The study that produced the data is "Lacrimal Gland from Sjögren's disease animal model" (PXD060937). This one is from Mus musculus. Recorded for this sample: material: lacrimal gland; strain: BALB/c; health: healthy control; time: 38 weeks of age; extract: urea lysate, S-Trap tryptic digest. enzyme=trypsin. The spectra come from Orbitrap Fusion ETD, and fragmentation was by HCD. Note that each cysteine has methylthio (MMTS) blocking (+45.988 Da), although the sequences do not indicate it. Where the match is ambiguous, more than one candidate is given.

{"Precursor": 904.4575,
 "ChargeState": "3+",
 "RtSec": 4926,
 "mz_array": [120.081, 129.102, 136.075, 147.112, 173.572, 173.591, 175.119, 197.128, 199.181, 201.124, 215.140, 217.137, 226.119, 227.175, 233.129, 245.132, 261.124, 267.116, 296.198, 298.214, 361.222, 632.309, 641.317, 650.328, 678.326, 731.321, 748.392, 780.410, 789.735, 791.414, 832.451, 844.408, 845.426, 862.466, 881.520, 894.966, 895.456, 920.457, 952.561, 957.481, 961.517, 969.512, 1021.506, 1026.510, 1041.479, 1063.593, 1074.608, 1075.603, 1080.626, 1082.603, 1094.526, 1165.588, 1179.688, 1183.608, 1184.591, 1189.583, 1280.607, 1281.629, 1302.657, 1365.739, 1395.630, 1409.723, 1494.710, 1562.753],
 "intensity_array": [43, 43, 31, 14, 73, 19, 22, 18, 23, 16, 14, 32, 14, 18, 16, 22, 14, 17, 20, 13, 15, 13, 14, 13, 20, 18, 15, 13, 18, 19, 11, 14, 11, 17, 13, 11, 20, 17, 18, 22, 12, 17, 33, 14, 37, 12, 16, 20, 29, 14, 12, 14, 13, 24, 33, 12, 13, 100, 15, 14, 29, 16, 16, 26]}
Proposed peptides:
1. MLTPAFHYDILKPYTEIMADSVR: 99%
Molecular formula: C124H191N29O35S2
Theoretical neutral mass: 2710.3499 Da
Error: +0.3 ppm
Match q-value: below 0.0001
Source protein: Cytochrome P450 4A12A (Cyp4a12a, Q91WL5)
Residues: 143-165
Measured neutral mass: 2710.351 Da
Order not fixed by the main ion series: M1-L2, P4-H7, Y8-I10, P13-Y14, M18-D20, S21-V22
Identified fragments:
F immonium	120.081
Y immonium	136.075
y1+	175.119
a2+	217.137
b2+	245.132
y3+	361.222
y11-H2O++	632.309
y11++	641.317
y6+	678.326
internal PAFHYD	731.321
y7+	791.414
y8+	920.457
y16++	957.481
y9+	1021.506
y20++	1183.608
b10+	1189.583
y11+	1281.629
b11+	1302.657
y12+	1409.723